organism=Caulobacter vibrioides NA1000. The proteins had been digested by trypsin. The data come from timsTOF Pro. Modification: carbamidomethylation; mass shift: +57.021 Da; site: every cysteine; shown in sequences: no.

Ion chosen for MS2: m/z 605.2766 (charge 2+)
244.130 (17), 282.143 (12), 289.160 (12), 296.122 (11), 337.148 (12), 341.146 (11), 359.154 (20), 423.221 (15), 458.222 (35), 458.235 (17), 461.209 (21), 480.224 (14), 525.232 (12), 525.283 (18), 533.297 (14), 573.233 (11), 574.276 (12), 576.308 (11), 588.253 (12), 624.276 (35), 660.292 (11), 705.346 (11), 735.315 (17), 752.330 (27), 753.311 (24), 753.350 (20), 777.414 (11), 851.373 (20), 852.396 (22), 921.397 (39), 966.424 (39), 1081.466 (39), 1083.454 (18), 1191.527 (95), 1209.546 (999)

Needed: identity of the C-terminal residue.
R (arginine).

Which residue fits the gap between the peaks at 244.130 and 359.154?
That is a gap of 115.024, so it matches aspartate (D) (residue mass 115.027).

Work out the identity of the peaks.
289.160 y2 +NR, 461.209 y4 +GD, 624.276 y5 +Y, 752.330 y6 +Q, 966.424 y8 +DV, 1081.466 y9 +D, 244.130 b2 +KD, 359.154 b3 +D, 458.222 b4 +V, 921.397 b8, 735.315 y6-NH3, 341.146 b3-H2O, 1209.546 prec

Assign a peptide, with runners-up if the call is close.
1) KDDVQYGDNR (very strong)